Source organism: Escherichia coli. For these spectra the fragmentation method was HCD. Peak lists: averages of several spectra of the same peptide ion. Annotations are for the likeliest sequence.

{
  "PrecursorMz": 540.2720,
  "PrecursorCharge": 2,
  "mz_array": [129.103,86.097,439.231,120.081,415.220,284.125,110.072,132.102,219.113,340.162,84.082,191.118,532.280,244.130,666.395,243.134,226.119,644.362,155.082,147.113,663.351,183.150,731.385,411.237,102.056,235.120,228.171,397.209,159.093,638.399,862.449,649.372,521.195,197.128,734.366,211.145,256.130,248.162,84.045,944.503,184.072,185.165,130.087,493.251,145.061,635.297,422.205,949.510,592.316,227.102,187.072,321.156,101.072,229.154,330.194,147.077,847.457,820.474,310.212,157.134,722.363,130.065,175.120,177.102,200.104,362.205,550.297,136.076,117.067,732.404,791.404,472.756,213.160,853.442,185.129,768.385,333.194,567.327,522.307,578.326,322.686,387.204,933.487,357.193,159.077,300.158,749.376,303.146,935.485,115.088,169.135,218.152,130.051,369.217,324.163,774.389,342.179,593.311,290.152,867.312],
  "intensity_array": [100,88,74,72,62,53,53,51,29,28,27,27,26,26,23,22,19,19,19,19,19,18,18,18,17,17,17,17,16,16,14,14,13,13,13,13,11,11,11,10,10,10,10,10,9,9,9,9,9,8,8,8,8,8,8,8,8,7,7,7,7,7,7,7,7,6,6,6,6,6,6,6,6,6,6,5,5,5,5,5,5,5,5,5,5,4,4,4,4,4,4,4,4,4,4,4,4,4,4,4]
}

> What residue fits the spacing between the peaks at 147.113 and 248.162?
Gap of 101.049 observed, consistent with residue mass 101.048 for threonine (T).

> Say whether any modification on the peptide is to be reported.
No modification to report.

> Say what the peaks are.
y1 +K 147.113
y2 +T 248.162
y6 644.362
y6++ 322.686
y9 +GFS 935.485
b2 +GS 145.061
y1-H2O 129.103
y1-NH3 130.087
y7-H2O++ 357.193
b3-H2O 184.072
a2 117.067
K-NH3 immonium 84.082
L/I immonium 86.097
F immonium 120.081

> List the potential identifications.
GSGFSPALDTK (0.99)

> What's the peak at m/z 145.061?
m/z 145.061 is identified as b2, representing the first 2 residues (GS), charge 1+.